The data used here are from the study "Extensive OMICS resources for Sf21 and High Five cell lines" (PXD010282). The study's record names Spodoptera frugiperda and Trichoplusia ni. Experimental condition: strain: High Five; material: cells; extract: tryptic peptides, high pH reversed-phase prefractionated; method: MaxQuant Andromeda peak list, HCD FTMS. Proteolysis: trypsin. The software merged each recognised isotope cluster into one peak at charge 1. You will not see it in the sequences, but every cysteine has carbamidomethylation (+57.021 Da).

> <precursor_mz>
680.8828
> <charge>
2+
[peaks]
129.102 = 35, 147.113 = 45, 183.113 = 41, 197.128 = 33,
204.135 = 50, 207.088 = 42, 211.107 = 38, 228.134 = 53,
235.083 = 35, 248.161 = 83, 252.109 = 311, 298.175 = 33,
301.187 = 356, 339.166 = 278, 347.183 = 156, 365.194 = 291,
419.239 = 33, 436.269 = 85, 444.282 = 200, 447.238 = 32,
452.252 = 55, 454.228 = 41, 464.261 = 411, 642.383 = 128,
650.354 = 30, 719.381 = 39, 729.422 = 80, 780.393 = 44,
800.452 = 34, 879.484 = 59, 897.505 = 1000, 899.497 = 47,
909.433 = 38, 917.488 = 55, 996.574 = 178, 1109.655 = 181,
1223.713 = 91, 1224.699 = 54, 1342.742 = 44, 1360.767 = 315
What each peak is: 147.113 y(1)+ +K, 248.161 y(2)+ +T, 444.282 y(4)+ +PV, 642.383 y(6)+ +PT, 729.422 y(7)+ +S, 800.452 y(8)+ +A, 897.505 y(9)+ +P, 996.574 y(10)+ +V, 1109.655 y(11)+ +L, 252.109 b(2)+ +HN, 365.194 b(3)+ +L, 464.261 b(4)+ +V, 719.381 b(7)+ +PAS, 917.488 b(9)+ +PT, 129.102 y(1)-H2O+, 235.083 b(2)-NH3+, 347.183 b(3)-H2O+, 447.238 b(4)-NH3+, 436.269 a(4)+, 1360.767 p+, 197.128 internal VP, 228.134 internal NL, 298.175 internal TPV, 454.228 internal PASPT
Best hit: HNLVPASPTPVTK (very strong, 99%)
PTMs: none
Precursor error: -0.0 ppm
Explained intensity: 75%
Bond coverage: 9 of 12
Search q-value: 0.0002
From protein: Uncharacterized protein LOC113509034 isoform X3 (LOC113509034, A0A7E5X655)
Observed mass: 1359.751 Da
Stretches of unproven order: H1-N2, P8-T9, P10-V11